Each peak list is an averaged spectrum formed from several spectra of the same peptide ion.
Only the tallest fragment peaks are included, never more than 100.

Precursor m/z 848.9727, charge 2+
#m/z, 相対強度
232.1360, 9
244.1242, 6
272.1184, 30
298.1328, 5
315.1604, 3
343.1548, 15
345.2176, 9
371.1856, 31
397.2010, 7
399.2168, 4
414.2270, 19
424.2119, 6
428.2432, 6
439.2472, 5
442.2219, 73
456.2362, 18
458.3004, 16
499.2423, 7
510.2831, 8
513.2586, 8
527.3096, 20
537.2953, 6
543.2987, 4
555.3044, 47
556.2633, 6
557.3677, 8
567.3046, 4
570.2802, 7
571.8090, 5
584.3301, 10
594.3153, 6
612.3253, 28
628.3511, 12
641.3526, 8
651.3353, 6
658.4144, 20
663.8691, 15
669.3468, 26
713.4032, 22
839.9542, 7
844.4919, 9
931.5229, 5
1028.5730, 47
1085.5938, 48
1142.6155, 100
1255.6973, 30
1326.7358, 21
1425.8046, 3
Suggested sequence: DGVVALGGPSWTVLLGR 99%
Mods: none; Backbone bonds with an ion: 13 of 16; Stretches of unproven order: D1-V3, G16-R17
Peak assignments:
ion	m/z
y11	1142.6155
b5	442.2219
y10	1085.5938
b6	555.3044
y9	1028.5730
b4	371.1856
y12	1255.6973
b3	272.1184
b7	612.3253
b8	669.3468
y14 2+	713.4032
y13	1326.7358
a6	527.3096
y6	658.4144
a5	414.2270
y4	458.3004
y13 2+	663.8691
y12 2+	628.3511
a7	584.3301
y3	345.2176
y7	844.4919
y2	232.1360
y5	557.3677
a8	641.3526
precursor-H2O 2+	839.9542
b7-H2O	594.3153
b5-H2O	424.2119
b6-H2O	537.2953
b8-H2O	651.3353
a3	244.1242
y11 2+	571.8090
y8	931.5229
y10 2+	543.2987
y14	1425.8046

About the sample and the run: Organism: Zea mays. MS/MS fragmentation: CID.